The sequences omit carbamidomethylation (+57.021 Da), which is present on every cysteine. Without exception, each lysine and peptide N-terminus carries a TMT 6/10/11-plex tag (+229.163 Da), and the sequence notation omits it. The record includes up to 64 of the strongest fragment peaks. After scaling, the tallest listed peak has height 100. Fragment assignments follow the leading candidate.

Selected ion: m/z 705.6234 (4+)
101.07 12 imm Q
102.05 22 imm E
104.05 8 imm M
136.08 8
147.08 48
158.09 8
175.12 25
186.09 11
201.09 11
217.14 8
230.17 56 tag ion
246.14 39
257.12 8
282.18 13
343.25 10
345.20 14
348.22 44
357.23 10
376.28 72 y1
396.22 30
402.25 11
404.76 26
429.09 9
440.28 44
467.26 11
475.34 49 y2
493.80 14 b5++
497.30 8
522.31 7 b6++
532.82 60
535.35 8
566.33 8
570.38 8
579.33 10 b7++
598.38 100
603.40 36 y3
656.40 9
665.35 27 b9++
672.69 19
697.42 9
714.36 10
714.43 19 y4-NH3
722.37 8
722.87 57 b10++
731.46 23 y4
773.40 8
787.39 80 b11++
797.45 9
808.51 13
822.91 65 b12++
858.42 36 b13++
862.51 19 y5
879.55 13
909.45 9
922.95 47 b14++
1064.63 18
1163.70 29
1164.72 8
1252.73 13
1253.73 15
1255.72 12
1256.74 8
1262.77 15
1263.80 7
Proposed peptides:
* KNPGMGNGDDEAAELMQQVK	high
Modifications: only the fixed ones; Chemical formula: C110[13C]12H202N29[15N]3O39S2; Intensity explained: 45%; Cleavages seen: 14 of 19; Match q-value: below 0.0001; Protein match: Microtubule-associated protein RP/EB family member 1 (Mapre1, Q66HR2); Precursor neutral mass: 2818.464 Da

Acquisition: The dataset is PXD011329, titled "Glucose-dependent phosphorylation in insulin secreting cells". organism=Rattus norvegicus. The protein sample was treated with trypsin for digestion. What were the spectra measured on? LTQ Orbitrap Elite.